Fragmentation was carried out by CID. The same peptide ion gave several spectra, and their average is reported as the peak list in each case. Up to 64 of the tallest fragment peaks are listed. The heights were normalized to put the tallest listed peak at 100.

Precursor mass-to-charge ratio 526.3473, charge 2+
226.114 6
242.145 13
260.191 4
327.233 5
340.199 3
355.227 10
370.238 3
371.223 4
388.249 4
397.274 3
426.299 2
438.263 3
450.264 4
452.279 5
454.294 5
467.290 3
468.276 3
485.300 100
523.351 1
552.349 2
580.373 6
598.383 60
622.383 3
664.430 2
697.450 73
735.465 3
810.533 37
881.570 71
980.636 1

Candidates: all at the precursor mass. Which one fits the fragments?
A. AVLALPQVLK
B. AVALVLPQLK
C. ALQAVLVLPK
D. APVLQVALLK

Choice B (AVALVLPQLK).

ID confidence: 99%
Fragment assignments: {"260.191": "y2 +LK", "388.249": "y3 +Q", "485.300": "y4 +P", "598.383": "y5 +L", "697.450": "y6 +V", "810.533": "y7 +L", "881.570": "y8 +A", "980.636": "y9 +V", "242.145": "b3 +AVA", "355.227": "b4 +L", "454.294": "b5 +V", "664.430": "b7 +LP", "370.238": "y3-H2O", "371.223": "y3-NH3", "467.290": "y4-H2O", "468.276": "y4-NH3", "327.233": "a4", "426.299": "a5", "226.114": "int. PQ", "397.274": "int. ALVL", "438.263": "int. VLPQ", "452.279": "int. LPQL"}